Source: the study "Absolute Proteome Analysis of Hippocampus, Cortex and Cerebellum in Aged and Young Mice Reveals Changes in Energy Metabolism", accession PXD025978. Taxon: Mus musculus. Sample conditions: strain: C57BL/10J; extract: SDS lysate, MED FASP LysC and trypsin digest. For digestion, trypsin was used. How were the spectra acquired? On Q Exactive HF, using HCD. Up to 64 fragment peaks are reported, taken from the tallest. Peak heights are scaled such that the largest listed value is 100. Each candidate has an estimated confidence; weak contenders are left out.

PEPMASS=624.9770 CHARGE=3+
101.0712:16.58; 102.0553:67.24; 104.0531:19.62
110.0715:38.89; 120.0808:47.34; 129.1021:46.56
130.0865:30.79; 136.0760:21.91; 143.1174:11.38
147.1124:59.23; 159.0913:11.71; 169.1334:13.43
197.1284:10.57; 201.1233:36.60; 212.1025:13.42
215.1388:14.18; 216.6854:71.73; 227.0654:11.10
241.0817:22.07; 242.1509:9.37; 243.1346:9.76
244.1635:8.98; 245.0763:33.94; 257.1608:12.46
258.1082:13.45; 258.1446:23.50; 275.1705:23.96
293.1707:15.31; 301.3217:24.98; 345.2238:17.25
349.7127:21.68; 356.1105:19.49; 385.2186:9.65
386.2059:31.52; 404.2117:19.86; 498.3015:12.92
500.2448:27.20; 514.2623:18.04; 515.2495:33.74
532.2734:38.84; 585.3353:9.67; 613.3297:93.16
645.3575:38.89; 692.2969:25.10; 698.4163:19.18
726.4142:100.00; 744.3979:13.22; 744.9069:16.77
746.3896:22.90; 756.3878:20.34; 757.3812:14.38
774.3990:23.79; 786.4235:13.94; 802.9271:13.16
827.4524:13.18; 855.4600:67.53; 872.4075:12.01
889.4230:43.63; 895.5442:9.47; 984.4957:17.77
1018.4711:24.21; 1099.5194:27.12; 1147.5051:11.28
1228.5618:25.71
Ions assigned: immonium Q (101.0712), immonium E (102.0553), y1-H2O (129.1021), y1-NH3 (130.0865), y1 (147.1124), a2 (201.1233), int(LE-CO) (215.1388), int(ED-H2O) (227.0654), int(LQ) (242.1509), int(LE) (243.1346), int(ED) (245.0763), y2-H2O (257.1608), int(QE) (258.1082), y2-NH3 (258.1446), y2 (275.1705), b3 (385.2186), y3-H2O (386.2059), y3 (404.2117), int(IRDL) (498.3015), b4 (500.2448), y4-H2O (514.2623), y4-NH3 (515.2495), y4 (532.2734), a5 (585.3353), b5 (613.3297), y5 (645.3575), a6 (698.4163), b6 (726.4142), y6-H2O (756.3878), y6-NH3 (757.3812), y6 (774.3990), b7 (855.4600), y7-NH3 (872.4075), y7 (889.4230), b8 (984.4957), y8 (1018.4711), b9 (1099.5194), y9 (1147.5051), b10 (1228.5618)
Candidate sequences:
#1 DIRDLLEEDELQEQK 99%
Theoretical neutral mass: 1871.9113 Da
Share of listed intensity explained: 69%
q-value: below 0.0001
Protein: Tyrosine-protein phosphatase non-receptor type 23 (Ptpn23, Q6PB44)
Taxon: Mus musculus
Measured neutral mass: 1871.909 Da